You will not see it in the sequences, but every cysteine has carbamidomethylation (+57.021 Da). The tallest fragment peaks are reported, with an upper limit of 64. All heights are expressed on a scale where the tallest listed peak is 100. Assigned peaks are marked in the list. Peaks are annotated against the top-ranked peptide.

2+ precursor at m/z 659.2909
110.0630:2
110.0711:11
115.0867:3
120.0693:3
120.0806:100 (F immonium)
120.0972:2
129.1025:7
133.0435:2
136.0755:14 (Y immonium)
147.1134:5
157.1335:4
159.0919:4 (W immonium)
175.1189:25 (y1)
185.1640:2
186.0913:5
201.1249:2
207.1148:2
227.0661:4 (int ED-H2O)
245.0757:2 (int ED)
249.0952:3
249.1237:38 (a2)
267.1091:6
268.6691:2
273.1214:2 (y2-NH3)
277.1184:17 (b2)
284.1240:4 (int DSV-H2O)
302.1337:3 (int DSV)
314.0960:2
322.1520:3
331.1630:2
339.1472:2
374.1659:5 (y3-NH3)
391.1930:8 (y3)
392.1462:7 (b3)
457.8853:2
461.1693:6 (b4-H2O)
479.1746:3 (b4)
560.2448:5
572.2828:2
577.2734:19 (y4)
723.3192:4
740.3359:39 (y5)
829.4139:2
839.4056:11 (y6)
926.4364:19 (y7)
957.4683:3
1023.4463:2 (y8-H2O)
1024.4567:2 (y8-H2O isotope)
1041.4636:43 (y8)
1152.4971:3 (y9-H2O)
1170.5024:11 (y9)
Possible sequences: {"FEDSVYWTDR": "confident"}
PTMs: none; Formula: C60H80N14O20; Monoisotopic mass: 1316.5673 Da; Error: -0.1 ppm; Matched intensity: 81%; Bond coverage: 8 of 9; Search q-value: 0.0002; Protein match: Low-density lipoprotein receptor-related protein 2 (LRP2, P98164); Location: 1651-1660; Species: Homo sapiens; Observed mass: 1316.567 Da; Termini: one end was not made by the enzyme; Residues whose order the peaks leave open: T8-D9

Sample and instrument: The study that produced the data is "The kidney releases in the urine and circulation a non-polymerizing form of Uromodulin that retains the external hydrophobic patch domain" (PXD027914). The sample was prepared from Homo sapiens. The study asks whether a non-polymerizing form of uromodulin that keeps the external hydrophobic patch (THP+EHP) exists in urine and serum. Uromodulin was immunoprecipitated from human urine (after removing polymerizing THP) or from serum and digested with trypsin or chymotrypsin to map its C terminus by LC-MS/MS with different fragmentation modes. Experimental condition: material: urine; method: Orbitrap Exploris 480, FAIMS 3 compensation voltages, 180 min gradient. The digest was prepared with trypsin. For these spectra the fragmentation method was HCD.